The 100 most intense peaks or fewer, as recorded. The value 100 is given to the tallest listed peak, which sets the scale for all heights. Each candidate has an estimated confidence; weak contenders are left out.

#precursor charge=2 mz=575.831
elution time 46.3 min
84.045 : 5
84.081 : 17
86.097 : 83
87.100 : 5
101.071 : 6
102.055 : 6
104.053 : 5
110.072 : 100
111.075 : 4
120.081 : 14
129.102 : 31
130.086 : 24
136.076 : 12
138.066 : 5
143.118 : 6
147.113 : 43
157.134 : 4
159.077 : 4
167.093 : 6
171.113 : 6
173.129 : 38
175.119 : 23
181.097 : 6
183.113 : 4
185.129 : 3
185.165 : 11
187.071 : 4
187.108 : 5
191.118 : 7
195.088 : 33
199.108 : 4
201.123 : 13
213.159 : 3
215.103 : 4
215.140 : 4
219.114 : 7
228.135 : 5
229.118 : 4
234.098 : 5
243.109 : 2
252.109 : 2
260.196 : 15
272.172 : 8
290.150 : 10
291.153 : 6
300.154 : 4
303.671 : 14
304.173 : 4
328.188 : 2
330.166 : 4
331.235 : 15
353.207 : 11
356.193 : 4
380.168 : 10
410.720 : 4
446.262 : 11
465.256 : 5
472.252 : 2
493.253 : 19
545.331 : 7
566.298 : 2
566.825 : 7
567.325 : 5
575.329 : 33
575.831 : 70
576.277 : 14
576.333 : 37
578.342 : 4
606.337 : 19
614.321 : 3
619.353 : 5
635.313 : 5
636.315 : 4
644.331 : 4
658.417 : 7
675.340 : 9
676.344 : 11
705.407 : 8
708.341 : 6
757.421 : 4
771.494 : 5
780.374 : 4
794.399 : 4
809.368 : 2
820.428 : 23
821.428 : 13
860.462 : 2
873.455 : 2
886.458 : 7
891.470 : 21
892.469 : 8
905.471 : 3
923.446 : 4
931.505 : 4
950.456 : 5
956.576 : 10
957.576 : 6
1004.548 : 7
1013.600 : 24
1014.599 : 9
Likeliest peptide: HGGQILVDALK, probability 0.99
Monoisotopic mass: 1149.6506 Da
Matched intensity: 71%
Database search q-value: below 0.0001
Organism: Paracoccus denitrificans
Precursor neutral mass: 1149.647 Da
Residues the ladder does not order: none
Matched peaks:
110.072 Imm-H
86.097 Imm-L/I
575.831 precursor++
147.113 y1
576.333 precursor++ isotope
195.088 b2
129.102 y1-H2O
1013.600 y10
130.086 y1-NH3
820.428 b8
891.470 b9
606.337 b6
493.253 b5
84.081 Imm-K-NH3
331.235 y3
260.196 y2
303.671 b6++
821.428 b8 isotope
185.165 internal LV-CO
353.207 b7++
446.262 y4
956.576 y9
380.168 b4
1014.599 y10 isotope
705.407 b7
892.469 b9 isotope
1004.548 b10
566.825 precursor-H2O++
658.417 y6
545.331 y5
101.071 Imm-Q
167.093 a2
957.576 y9 isotope
465.256 a5
567.325 precursor-H2O++ isotope
187.108 internal VD-CO
771.494 y7
87.100 Imm-L/I isotope
84.045 Imm-Q-NH3
234.098 b3-H2O
215.103 internal VD
159.077 internal DA-CO
356.193 internal GGQI
410.720 b8++
187.071 internal DA
304.173 b6++ isotope
300.154 internal DAL
578.342 a6
157.134 internal AL-CO
111.075 Imm-H isotope
213.159 internal LV
185.129 internal AL
252.109 b3
328.188 internal LVD
243.109 internal GGQ
873.455 b9-H2O

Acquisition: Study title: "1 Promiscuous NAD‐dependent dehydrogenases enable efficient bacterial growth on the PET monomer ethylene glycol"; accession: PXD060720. Species sampled: Paracoccus denitrificans SD1. Experimental condition: material: cells. The digest was prepared with trypsin. Precursors were fragmented using HCD; instrument: Orbitrap Exploris 480.